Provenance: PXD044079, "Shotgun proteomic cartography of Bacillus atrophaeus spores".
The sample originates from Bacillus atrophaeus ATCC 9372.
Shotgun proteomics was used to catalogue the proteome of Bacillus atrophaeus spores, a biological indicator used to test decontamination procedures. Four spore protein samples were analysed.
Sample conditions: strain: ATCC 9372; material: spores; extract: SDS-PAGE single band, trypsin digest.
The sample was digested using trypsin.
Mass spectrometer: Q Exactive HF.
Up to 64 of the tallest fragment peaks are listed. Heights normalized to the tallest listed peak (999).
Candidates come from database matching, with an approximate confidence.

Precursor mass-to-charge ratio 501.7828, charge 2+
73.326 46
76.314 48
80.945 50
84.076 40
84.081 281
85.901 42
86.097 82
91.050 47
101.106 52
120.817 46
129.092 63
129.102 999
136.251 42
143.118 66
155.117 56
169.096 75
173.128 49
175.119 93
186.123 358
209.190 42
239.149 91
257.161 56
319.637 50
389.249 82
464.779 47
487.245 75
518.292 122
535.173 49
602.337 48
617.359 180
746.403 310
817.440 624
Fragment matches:
  175.119 y1
  389.249 y3
  518.292 y4
  617.359 y5
  746.403 y6
  817.440 y7
  186.123 b2
  257.161 b3
  169.096 b2-NH3
  239.149 b3-H2O
  84.081 imm(K-NH3)
  86.097 imm(L/I)
  101.106 imm(K)
Peptide call: GKAEVETIR, probability 0.99
Molecular formula: C42H75N13O15
Precursor mass error: +0.5 ppm
Explained intensity: 56%
Backbone bonds with an ion: 6 of 8
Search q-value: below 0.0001
Protein's organism: Bacillus atrophaeus
Measured neutral mass: 1001.551 Da
Order not shown by the fragments: G1-K2, T7-I8